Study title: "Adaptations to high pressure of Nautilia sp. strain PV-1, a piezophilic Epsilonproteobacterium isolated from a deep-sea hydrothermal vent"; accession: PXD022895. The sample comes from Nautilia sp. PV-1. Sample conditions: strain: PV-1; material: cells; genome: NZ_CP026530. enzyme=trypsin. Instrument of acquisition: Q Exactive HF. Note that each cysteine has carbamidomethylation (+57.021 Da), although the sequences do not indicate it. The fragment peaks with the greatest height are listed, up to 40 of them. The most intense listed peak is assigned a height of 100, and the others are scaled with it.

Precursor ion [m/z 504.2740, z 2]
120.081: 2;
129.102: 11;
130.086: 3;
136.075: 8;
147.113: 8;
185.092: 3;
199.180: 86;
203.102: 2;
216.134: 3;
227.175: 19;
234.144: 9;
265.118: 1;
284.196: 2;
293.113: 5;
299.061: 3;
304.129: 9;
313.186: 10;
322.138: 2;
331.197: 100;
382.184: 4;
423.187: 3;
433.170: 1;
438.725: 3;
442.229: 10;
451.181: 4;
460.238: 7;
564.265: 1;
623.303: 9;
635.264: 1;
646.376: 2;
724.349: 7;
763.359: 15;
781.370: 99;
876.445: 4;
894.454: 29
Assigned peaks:
147.11: y1
234.14: y2
331.20: y3
460.24: y4
623.30: y5
724.35: y6
781.37: y7
894.45: y8
227.18: b2
284.20: b3
129.10: y1-H2O
130.09: y1-NH3
216.13: y2-H2O
313.19: y3-H2O
442.23: y4-H2O
763.36: y7-H2O
382.18: y7-H2O²⁺
876.45: y8-H2O
438.73: y8-H2O²⁺
199.18: a2
185.09: PS internal
265.12: TY internal
293.11: YE internal
304.13: GTY-H2O internal
322.14: GTY internal
451.18: GTYE internal
136.08: imm(Y)
Ranked matches:
1. ILGTYEPSK (prob. 0.99)
Chemical formula: C46H74N10O15
Monoisotopic mass: 1006.5335 Da
Mass error: -0.1 ppm
Backbone bonds with an ion: 8 of 8
Observed mass: 1006.533 Da
Residues whose order the peaks leave open: none